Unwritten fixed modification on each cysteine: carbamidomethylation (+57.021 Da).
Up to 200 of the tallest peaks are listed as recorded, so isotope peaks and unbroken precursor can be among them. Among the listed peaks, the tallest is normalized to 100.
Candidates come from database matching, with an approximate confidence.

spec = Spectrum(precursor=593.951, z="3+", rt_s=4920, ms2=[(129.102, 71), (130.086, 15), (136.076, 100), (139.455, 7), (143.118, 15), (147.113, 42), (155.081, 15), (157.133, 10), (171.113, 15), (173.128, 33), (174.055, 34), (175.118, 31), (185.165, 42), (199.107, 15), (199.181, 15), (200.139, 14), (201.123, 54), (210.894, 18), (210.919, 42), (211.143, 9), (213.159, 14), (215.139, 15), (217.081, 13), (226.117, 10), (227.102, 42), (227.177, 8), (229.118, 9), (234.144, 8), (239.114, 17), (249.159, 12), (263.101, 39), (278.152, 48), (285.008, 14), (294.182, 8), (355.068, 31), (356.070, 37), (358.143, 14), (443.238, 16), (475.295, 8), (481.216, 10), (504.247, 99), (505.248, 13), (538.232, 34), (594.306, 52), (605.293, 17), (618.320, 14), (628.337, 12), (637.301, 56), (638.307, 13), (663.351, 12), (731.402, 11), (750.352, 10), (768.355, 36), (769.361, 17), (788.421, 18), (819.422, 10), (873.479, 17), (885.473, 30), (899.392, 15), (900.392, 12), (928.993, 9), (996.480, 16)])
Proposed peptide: THNQGVFDIYTPEMK (confident)
Modifications: none; Theoretical neutral mass: 1778.8298 Da; Share of listed intensity explained: 44%; Order taken from the database: T1-H2, N3-Q4, P12-E13
Peaks accounted for:
m/z 136.076: immonium Y
m/z 504.247: y4
m/z 129.102: y1-H2O
m/z 637.301: b6
m/z 278.152: y2
m/z 147.113: y1
m/z 768.355: y6
m/z 538.232: b5
m/z 239.114: b2
m/z 605.293: y5
m/z 769.361: y6 iso1
m/z 996.480: y8
m/z 899.392: b8
m/z 130.086: y1-NH3
m/z 358.143: PEM internal
m/z 505.248: y4 iso1
m/z 638.307: b6 iso1
m/z 900.392: b8 iso1
m/z 750.352: y6-H2O
m/z 481.216: b4

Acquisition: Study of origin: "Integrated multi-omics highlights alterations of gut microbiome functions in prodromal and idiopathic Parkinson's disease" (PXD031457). Fecal proteins reduced (DTT), alkylated (iodoacetamide), SP3 bead clean-up, trypsin digestion, two peptide elution fractions; nanoLC on Acclaim PepMap C18 coupled via TriVersa NanoMate to Q Exactive HF, full MS 350-1550 m/z at 120,000 resolution, label-free. Sample details: organism: human gut metagenome; material: feces. Protease: trypsin. Source instrument: Q Exactive HF.